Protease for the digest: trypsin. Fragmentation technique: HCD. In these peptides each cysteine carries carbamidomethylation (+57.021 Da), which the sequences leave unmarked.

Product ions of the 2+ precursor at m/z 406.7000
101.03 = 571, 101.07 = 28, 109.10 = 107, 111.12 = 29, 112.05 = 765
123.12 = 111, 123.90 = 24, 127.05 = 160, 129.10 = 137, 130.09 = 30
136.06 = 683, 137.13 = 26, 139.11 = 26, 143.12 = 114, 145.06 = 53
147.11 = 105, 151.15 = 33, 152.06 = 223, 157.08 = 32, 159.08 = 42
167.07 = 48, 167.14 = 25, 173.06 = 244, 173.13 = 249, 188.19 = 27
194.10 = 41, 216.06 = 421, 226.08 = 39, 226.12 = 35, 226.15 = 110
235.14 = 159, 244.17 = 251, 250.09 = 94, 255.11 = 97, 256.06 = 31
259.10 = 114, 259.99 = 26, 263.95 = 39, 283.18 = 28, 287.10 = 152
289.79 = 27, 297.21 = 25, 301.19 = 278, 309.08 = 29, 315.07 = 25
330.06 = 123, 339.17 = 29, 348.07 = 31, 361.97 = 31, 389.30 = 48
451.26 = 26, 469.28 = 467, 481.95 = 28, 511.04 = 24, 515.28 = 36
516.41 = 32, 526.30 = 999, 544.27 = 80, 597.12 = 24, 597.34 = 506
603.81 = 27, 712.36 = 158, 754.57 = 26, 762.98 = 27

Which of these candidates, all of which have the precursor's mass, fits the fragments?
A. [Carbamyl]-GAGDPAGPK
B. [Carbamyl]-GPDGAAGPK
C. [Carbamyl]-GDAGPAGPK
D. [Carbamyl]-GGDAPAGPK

Option C, [Carbamyl]-GDAGPAGPK. b and y ions matched to peaks: 7 for A, 5 for B, 11 for C and 7 for D.

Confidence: confident, 99%
Marked peaks: 101.03 [b1]; 129.10 [y1-H2O]; 130.09 [y1-NH3]; 147.11 [y1]; 216.06 [b2]; 226.12 [internal AGP]; 226.15 [y2-H2O]; 235.14 [y5++]; 244.17 [y2]; 259.10 [a3]; 283.18 [y3-H2O]; 287.10 [b3]; 301.19 [y3]; 469.28 [y5]; 526.30 [y6]; 597.34 [y7]; 712.36 [y8]